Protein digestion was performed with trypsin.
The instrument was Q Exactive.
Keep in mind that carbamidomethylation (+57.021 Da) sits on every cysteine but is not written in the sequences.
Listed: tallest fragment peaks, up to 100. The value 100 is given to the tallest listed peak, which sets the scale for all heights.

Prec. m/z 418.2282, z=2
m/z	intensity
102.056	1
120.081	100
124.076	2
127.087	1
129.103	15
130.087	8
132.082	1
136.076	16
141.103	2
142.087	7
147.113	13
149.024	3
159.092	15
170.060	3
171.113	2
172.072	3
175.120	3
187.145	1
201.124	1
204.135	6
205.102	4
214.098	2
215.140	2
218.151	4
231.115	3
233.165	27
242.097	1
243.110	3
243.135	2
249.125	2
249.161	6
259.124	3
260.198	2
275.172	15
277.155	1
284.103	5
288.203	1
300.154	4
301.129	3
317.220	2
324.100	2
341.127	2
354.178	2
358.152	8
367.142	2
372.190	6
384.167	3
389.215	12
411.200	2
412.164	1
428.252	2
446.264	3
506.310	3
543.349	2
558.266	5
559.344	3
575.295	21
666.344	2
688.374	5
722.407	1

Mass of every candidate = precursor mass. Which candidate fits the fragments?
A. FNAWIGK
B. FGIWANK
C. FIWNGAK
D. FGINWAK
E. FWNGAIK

C = FIWNGAK. b and y ions that find a matching peak: 4 for A, 3 for B, 6 for C, 3 for D and 3 for E.

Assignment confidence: 99%
Fragment annotation: Imm-F = 120.08, y1-H2O = 129.10, y1-NH3 = 130.09, y1 = 147.11, Imm-W = 159.09, int NG = 172.07, y2-NH3 = 201.12, y2 = 218.15, a2 = 233.17, int NGA = 243.11, y3 = 275.17, int WN = 301.13, int WNG = 358.15, y4-NH3 = 372.19, y4 = 389.22, y5-NH3 = 558.27, y5 = 575.30, y6 = 688.37